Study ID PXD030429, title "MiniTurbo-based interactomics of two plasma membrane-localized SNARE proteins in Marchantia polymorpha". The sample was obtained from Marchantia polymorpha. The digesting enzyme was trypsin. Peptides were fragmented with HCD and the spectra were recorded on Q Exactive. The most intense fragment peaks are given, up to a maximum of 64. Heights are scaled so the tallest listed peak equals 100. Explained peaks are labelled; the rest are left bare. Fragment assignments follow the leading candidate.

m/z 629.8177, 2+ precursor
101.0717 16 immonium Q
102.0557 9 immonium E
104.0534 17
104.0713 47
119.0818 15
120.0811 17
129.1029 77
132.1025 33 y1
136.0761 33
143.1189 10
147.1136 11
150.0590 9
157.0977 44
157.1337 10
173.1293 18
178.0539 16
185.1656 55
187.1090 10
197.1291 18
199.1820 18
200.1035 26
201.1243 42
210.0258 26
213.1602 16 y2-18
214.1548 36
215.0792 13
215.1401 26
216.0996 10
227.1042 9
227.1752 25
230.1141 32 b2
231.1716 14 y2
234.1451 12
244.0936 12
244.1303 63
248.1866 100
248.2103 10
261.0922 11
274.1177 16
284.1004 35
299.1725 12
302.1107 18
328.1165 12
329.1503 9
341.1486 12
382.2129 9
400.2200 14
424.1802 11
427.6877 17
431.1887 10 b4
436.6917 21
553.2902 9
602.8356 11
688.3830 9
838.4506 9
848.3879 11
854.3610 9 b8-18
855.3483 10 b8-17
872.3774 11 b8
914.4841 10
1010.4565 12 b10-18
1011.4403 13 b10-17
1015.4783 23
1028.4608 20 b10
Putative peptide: TQSNPENTVGVL (prob. 90%)
Modified residues: none
Explained intensity: 16%
Bonds covered: 5 of 11
Neutral mass: 1257.621 Da
Order taken from the database: T1-Q2, S3-N4, P5-T8, V9-G10